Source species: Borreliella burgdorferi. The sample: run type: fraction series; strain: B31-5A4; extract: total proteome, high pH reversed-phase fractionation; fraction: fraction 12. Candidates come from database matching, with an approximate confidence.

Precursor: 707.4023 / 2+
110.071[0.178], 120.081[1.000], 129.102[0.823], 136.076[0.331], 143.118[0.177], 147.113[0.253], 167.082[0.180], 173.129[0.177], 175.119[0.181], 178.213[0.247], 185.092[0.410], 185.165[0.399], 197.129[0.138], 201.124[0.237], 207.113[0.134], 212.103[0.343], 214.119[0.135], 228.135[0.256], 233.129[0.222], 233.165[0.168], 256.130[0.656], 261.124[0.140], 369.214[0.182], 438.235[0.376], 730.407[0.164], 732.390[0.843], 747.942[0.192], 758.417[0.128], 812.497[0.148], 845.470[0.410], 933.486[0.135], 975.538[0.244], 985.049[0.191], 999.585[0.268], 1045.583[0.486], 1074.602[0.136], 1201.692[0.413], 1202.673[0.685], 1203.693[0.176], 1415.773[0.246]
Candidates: not identified